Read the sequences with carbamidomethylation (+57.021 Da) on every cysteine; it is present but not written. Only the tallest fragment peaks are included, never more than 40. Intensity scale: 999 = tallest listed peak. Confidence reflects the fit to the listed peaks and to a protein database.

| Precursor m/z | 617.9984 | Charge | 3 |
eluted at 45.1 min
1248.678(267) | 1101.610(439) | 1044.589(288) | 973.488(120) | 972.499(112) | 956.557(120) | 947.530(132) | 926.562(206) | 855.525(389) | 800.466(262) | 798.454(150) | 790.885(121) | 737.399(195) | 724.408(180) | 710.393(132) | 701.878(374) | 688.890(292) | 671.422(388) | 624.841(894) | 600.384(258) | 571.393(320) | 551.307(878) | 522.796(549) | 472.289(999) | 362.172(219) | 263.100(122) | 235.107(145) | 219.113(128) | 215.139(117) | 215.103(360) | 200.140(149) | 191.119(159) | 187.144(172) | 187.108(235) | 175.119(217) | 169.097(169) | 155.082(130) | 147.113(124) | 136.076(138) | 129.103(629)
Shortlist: {"VDFAK[Carbamyl]FGPFEAKPLSR": "85%"}
Elemental formula: C87H130N22O23 | Precursor mass error: +2.9 ppm | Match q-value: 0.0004 | Observed mass: 1850.973 Da
Assignments: 155.082 is internal-GP; 175.119 is y1; 187.108 is a2; 191.119 is internal-FA-CO; 200.140 is internal-AK; 215.103 is b2; 219.113 is internal-FA; 362.172 is b3; 472.289 is y4; 522.796 is y9(2+); 551.307 is y10(2+); 600.384 is y5; 624.841 is y11(2+); 671.422 is y6; 701.878 is y12-NH3(2+); 710.393 is y12(2+); 737.399 is y13-NH3(2+); 800.466 is y7; 947.530 is y8; 1044.589 is y9; 1101.610 is y10; 1248.678 is y11

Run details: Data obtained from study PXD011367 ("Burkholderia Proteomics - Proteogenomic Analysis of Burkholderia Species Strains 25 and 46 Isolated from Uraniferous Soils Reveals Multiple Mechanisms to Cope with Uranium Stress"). organism=Burkholderia sp. H5.7(2011). Sample details: strain: SRS-46; genome: SAMN08567954; material: cells; treatment: untreated (no uranium); dose: 0 µM uranium; time: 1 day; medium: 4 M medium with 0.04% yeast extract. The protease here was trypsin. Instrument of acquisition: Q Exactive.